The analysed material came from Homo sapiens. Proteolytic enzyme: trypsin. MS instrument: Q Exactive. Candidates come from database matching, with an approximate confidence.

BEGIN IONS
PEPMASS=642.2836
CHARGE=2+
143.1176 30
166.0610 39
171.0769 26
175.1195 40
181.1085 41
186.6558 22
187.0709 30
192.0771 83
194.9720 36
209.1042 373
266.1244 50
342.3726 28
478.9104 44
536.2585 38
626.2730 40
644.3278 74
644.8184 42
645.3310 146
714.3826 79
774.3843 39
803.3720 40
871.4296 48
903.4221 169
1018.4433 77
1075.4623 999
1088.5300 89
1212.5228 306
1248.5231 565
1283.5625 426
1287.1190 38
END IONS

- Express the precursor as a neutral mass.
  (m/z − 1.00728) × 2 = 1282.553 Da.

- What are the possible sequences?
  AHGDEEAAGEAAR (very high, 99%)

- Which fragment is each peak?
  175.1195 (y1), 181.1085 (a2), 187.0709 (internal GE), 209.1042 (b2), 266.1244 (b3), 645.3310 (y7), 774.3843 (y8), 903.4221 (y9), 1018.4433 (y10), 1075.4623 (y11), 1212.5228 (y12), 1283.5625 (p)

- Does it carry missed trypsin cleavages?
  No missed sites.

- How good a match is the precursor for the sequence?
  The mass error is -0.9 ppm, as the calculated m/z is 642.2842.

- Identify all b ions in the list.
  b2 and b3.